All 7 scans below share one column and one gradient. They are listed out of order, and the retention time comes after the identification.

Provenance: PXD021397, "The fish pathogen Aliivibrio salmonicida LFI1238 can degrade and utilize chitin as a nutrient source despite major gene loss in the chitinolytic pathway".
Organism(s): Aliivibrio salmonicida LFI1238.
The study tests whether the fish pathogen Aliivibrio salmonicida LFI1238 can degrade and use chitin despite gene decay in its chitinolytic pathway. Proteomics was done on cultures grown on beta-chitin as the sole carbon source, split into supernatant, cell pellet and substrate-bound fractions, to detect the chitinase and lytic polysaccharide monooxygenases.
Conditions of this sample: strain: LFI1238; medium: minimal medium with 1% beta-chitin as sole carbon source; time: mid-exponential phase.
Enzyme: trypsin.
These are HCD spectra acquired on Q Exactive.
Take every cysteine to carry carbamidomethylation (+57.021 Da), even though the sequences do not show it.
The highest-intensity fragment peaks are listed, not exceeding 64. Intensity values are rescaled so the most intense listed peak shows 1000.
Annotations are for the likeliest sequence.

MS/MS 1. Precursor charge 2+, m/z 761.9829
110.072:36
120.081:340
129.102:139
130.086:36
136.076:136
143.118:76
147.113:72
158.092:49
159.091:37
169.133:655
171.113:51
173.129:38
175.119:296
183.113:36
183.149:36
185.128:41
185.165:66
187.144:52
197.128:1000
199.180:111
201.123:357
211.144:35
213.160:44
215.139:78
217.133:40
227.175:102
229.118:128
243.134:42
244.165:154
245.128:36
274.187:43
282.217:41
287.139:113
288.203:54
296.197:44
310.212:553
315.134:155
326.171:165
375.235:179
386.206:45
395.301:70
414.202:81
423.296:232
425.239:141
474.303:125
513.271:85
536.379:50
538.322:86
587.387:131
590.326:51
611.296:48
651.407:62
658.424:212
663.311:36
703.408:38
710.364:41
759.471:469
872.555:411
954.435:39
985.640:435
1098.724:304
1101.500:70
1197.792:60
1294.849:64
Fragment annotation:
175.12 y1 +R
288.20 y2 +I
375.24 y3 +S
474.30 y4 +V
587.39 y5 +L
658.42 y6 +A
759.47 y7 +T
872.56 y8 +L
985.64 y9 +L
1098.72 y10 +I
1197.79 y11 +V
1294.85 y12 +P
229.12 b2 +DI
326.17 b3 +P
425.24 b4 +V
538.32 b5 +I
651.41 b6 +L
158.09 y1-NH3
201.12 a2
169.13 internal PV-CO
183.15 internal IP-CO
185.13 internal AL
185.17 internal VI-CO
187.14 internal LT-CO
197.13 internal PV
199.18 internal IL-CO
211.14 internal IP
213.16 internal VI
215.14 internal LT
227.18 internal IL
310.21 internal IPV
423.30 internal IPVI
536.38 internal PVILL
Candidates:
#1 DIPVILLTALVSIR	0.99
RT (min): 78.0

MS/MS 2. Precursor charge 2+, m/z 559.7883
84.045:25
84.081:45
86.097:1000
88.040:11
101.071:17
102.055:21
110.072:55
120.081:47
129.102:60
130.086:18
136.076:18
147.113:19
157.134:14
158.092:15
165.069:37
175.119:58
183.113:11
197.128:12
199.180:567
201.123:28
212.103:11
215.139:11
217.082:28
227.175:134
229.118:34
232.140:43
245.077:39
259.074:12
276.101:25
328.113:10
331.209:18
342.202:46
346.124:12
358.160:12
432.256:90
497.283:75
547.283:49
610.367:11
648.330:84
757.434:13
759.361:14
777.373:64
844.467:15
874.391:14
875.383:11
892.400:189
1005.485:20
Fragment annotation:
175.12 y1 +R
232.14 y2 +G
331.21 y3 +V
432.26 y4 +T
547.28 y5 +D
648.33 y6 +T
777.37 y7 +E
892.40 y8 +D
1005.49 y9 +L
227.18 b2 +LL
342.20 b3 +D
158.09 y1-NH3
759.36 y7-H2O
874.39 y8-H2O
199.18 a2
183.11 internal TV-H2O
201.12 internal TV
217.08 internal TD
229.12 internal LD
245.08 internal DE
328.11 internal DET-H2O
346.12 internal DET
358.16 internal LDE
84.05 immonium E-H2O
86.10 immonium L/I
88.04 immonium D
102.06 immonium E
Candidates:
#1 LLDETDTVGR	0.99
RT (min): 20.3

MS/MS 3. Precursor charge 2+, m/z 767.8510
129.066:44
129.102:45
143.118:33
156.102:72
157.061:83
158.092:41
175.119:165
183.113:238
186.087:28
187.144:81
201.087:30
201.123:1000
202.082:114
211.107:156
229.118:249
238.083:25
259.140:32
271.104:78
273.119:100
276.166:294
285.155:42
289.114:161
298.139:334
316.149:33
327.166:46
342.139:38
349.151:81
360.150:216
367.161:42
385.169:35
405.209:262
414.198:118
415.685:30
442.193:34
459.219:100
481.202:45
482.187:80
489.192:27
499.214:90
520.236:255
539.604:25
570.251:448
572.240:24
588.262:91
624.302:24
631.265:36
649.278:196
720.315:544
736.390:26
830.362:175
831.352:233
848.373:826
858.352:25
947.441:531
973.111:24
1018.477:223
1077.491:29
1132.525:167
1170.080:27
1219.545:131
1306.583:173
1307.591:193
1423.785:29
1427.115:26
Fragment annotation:
175.12 y1 +R
276.17 y2 +T
405.21 y3 +E
520.24 y4 +D
649.28 y5 +E
720.32 y6 +A
848.37 y7 +Q
947.44 y8 +V
1018.48 y9 +A
1132.53 y10 +N
1219.55 y11 +S
1306.58 y12 +S
229.12 b2 +EV
316.15 b3 +S
588.26 b6 +SNA
158.09 y1-NH3
259.14 y2-NH3
631.27 y5-H2O
830.36 y7-H2O
831.35 y7-NH3
415.69 y7-H2O(2+)
211.11 b2-H2O
298.14 b3-H2O
385.17 b4-H2O
499.21 b5-H2O
570.25 b6-H2O
201.12 a2
186.09 internal NA
201.09 internal AE
202.08 internal SN
271.10 internal SSN-H2O
273.12 internal SNA
285.16 internal NAV
289.11 internal SSN
360.15 internal SSNA
1307.59 y12+i
Candidates:
#1 EVSSNAVQAEDETR	0.99
RT (min): 14.2

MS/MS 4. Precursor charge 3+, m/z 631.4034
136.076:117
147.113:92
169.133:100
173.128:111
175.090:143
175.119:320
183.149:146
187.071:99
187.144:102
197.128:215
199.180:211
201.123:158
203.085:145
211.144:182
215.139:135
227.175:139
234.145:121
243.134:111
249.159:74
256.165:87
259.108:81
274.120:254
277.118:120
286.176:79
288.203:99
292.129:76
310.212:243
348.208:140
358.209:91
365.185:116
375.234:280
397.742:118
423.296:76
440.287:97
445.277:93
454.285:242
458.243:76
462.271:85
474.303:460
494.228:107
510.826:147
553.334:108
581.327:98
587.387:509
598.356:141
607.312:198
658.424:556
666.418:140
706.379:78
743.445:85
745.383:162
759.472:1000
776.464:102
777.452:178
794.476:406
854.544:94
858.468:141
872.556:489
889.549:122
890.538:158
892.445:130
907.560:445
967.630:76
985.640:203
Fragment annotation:
175.12 y1 +R
288.20 y2 +I
375.23 y3 +S
474.30 y4 +V
587.39 y5 +L
658.42 y6 +A
759.47 y7 +T
872.56 y8 +L
985.64 y9 +L
598.36 b5
348.21 b6(2+) +P
794.48 b7 +V
397.74 b7(2+)
907.56 b8 +I
454.29 b8(2+)
510.83 b9(2+) +L
358.21 y3-NH3
854.54 y8-H2O
967.63 y9-H2O
581.33 b5-NH3
776.46 b7-H2O
777.45 b7-NH3
889.55 b8-H2O
890.54 b8-NH3
445.28 b8-H2O(2+)
169.13 internal PV-CO
173.13 internal SI-CO
183.15 internal IP-CO
187.14 internal LT-CO
197.13 internal PV
199.18 internal IL-CO
201.12 internal SI
211.14 internal IP
215.14 internal LT
227.18 internal IL
286.18 internal LTA
310.21 internal IPV
423.30 internal IPVI
Candidates:
#1 QIKDIPVILLTALVSIR	0.99
Another precursor seems to contribute: AMAALLSGETPLLSTGLGEVLEMSK (4+), giving y1 147.11, b2 203.09, y2 234.15, b3 274.12, y3 365.19, b5 458.24, y4 494.23, y5 607.31, y6 706.38, y8 892.45
RT (min): 69.2

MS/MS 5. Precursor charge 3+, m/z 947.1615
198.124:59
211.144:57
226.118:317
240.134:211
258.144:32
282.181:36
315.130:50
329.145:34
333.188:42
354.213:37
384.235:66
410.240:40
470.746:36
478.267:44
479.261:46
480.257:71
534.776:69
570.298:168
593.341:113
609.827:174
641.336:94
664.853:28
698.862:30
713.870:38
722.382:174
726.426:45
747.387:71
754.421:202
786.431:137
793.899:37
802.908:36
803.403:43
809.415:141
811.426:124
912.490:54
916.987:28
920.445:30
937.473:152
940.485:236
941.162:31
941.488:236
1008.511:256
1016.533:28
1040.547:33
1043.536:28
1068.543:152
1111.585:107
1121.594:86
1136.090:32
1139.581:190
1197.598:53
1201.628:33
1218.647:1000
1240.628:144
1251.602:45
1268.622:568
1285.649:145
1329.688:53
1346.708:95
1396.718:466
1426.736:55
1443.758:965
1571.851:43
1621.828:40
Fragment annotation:
333.19 y3 +SAR
480.26 y4 +F
593.34 y5 +I
722.38 y6 +E
809.42 y7 +S
937.47 y8 +Q
1008.51 y9 +A
1121.59 y10 +L
1218.65 y11 +P
609.83 y11(2+)
1346.71 y12 +Q
1443.76 y13 +P
1571.85 y14 +K
786.43 y14(2+)
1043.54 y19(2+)
384.24 b3 +LNR
570.30 b5 +GE
641.34 b6 +A
754.42 b7 +L
940.49 b9 +GE
470.75 b9(2+)
1068.54 b10 +Q
534.78 b10(2+)
1139.58 b11 +A
1268.62 b12 +E
1396.72 b13 +K
698.86 b13(2+)
747.39 b14(2+) +P
1621.83 b15 +Q
920.45 y8-NH3
1201.63 y11-NH3
1329.69 y12-NH3
664.85 y12-H2O(2+)
1426.74 y13-NH3
713.87 y13-NH3(2+)
1251.60 b12-NH3
802.91 b15-NH3(2+)
726.43 a7
912.49 a9
1040.55 a10
1111.59 a11
1240.63 a12
941.16 precursor-H2O(3+)
941.49 precursor-NH3(3+)
198.12 internal PQ-CO
211.14 internal PL
226.12 internal PQ
240.13 internal EK-H2O
258.14 internal EK
282.18 internal PLA
315.13 internal GEQ
329.15 internal EQA
354.21 internal KPQ
410.24 internal QPLA
803.40 b15-NH3(2+)+i
Candidates:
#1 LNRGEALGEQAEKPQPLAQSEIFSAR	0.99
RT (min): 27.4

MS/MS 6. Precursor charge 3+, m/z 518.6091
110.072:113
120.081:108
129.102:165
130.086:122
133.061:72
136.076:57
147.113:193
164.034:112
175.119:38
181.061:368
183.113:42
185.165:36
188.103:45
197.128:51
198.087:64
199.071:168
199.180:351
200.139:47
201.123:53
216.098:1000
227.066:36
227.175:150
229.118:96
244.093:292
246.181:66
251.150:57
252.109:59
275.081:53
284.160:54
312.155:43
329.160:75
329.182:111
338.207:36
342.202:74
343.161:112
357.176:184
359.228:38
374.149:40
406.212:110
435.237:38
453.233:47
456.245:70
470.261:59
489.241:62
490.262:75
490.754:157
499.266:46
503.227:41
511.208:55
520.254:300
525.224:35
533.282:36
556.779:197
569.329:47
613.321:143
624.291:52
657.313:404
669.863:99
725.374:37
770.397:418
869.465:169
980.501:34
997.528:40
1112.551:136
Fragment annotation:
147.11 y1 +K
246.18 y2 +V
406.21 y3 +C
520.25 y4 +N
657.31 y5 +H
329.16 y5(2+)
770.40 y6 +L
869.47 y7 +V
435.24 y7(2+)
997.53 y8 +Q
499.27 y8(2+)
1112.55 y9 +D
556.78 y9(2+)
613.32 y10(2+) +L
669.86 y11(2+) +L
216.10 b2 +SQ
329.18 b3 +L
129.10 y1-H2O
130.09 y1-NH3
503.23 y4-NH3
980.50 y8-NH3
490.75 y8-NH3(2+)
725.37 y12-NH3(2+)
198.09 b2-H2O
199.07 b2-NH3
312.16 b3-NH3
188.10 a2
199.18 internal LL-CO
201.12 internal LD-CO
227.18 internal LL
229.12 internal LD
244.09 internal DQ
251.15 internal LH
252.11 internal HN
275.08 internal NC
342.20 internal LLD
343.16 internal DQV
357.18 internal LDQ
374.15 internal NCV
456.25 internal LDQV
470.26 internal QLLD
511.21 internal HNCV
525.22 internal LHNC
110.07 immonium H
Candidates:
#1 SQLLDQVLHNCVK	0.99
RT (min): 31.5

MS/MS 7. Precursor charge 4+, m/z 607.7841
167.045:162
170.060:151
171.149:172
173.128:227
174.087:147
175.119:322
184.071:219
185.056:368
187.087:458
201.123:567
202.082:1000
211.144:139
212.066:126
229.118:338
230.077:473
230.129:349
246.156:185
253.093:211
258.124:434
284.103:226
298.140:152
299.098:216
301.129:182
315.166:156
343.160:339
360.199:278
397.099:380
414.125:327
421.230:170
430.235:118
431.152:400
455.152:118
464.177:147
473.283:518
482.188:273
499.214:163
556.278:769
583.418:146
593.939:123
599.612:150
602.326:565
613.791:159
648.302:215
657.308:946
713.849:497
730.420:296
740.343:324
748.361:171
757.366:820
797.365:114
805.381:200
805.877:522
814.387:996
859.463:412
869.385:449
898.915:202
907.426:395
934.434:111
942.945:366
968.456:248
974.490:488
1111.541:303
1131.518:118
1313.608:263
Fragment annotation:
175.12 y1 +R
246.16 y2 +A
360.20 y3 +N
473.28 y4 +L
602.33 y5 +E
730.42 y6 +K
859.46 y7 +E
430.24 y7(2+)
974.49 y8 +D
1111.54 y9 +H
556.28 y9(2+)
613.79 y10(2+) +D
1313.61 y11 +S
657.31 y11(2+)
713.85 y12(2+) +L
757.37 y13(2+) +S
814.39 y14(2+) +N
907.43 y15(2+) +W
942.95 y16(2+) +A
202.08 b2 +SN
431.15 b4 +ND
421.23 y7-H2O(2+)
648.30 y11-H2O(2+)
748.36 y13-H2O(2+)
805.38 y14-H2O(2+)
805.88 y14-NH3(2+)
898.92 y15-NH3(2+)
934.43 y16-NH3(2+)
184.07 b2-H2O
185.06 b2-NH3
299.10 b3-NH3
414.13 b4-NH3
174.09 a2
173.13 internal SL-CO
201.12 internal SL
229.12 internal DI
230.08 internal ND
230.13 internal AW-CO
253.09 internal DH
258.12 internal AW
301.13 internal WN
315.17 internal NSL
343.16 internal NDI
455.15 internal SDHD
Candidates:
#1 SNNDIAWNSLSDHDEKELNAR	0.99
RT (min): 24.1